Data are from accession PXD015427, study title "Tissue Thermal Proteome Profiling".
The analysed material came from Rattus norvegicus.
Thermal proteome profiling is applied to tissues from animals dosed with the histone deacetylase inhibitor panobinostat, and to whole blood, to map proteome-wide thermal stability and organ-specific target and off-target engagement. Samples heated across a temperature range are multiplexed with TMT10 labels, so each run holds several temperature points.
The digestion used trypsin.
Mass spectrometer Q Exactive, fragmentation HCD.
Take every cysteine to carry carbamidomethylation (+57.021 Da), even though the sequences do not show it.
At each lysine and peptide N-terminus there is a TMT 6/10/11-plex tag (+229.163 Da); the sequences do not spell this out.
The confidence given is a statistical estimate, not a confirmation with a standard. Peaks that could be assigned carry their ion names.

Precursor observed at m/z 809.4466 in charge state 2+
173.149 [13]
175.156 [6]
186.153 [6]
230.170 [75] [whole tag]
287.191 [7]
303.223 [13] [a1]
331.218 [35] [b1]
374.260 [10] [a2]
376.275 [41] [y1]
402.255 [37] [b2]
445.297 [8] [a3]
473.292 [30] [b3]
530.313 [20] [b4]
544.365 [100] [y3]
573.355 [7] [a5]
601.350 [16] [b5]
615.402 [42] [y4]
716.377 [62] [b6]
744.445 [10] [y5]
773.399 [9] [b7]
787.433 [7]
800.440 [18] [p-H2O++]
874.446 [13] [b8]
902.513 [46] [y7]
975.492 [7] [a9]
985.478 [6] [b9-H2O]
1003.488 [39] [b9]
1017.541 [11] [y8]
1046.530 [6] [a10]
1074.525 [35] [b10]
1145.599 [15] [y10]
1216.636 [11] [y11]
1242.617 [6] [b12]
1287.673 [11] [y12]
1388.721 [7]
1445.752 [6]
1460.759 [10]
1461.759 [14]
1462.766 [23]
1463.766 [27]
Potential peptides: {"TAAGADGTEAPAK": 0.99}
Mass error: +0.7 ppm; Backbone bonds with an ion: 11 of 12; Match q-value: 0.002; From protein: Spliceosome RNA helicase Ddx39b (Ddx39b, Q63413); Residues: 20-32; Taxon: Rattus norvegicus; Peptide ends: one end was not made by the enzyme